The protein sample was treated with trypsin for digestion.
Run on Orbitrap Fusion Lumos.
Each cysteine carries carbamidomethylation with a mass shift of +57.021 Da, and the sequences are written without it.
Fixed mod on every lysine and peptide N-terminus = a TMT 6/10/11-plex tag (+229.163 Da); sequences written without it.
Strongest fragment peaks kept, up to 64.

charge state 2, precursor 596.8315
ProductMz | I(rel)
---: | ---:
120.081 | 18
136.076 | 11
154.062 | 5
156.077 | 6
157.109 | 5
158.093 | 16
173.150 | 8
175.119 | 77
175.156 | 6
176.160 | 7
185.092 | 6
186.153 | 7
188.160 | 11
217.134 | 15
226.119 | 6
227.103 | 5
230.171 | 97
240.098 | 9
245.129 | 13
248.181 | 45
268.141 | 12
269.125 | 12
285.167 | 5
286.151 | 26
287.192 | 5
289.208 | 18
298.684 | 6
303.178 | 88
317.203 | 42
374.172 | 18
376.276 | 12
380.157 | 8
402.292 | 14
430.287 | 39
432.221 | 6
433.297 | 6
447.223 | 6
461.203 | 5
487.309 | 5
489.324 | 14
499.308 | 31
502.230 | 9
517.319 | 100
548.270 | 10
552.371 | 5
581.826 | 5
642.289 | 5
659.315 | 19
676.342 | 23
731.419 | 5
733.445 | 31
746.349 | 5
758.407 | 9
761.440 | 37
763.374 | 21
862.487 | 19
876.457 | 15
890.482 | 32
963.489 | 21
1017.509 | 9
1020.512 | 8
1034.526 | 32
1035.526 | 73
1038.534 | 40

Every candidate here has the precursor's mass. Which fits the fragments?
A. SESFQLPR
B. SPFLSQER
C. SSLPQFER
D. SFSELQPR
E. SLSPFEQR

The peptide is SLSPFEQR (E).

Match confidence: 99%
Explained peaks:
m/z 120.081: immonium F
m/z 157.109: y(1)-H2O
m/z 158.093: y(1)-NH3
m/z 175.119: y(1)
m/z 185.092: internal SP
m/z 217.134: internal PF-CO
m/z 230.171: cleaved tag
m/z 245.129: internal PF
m/z 285.167: y(2)-H2O
m/z 286.151: y(2)-NH3
m/z 289.208: a(1)
m/z 303.178: y(2)
m/z 317.203: b(1)
m/z 374.172: internal PFE
m/z 402.292: a(2)
m/z 430.287: b(2)
m/z 432.221: y(3)
m/z 461.203: internal SPFE
m/z 489.324: a(3)
m/z 499.308: b(3)-H2O
m/z 502.230: internal PFEQ
m/z 517.319: b(3)
m/z 659.315: y(5)-NH3
m/z 676.342: y(5)
m/z 733.445: a(5)
m/z 746.349: y(6)-NH3
m/z 761.440: b(5)
m/z 763.374: y(6)
m/z 862.487: a(6)
m/z 876.457: y(7)
m/z 890.482: b(6)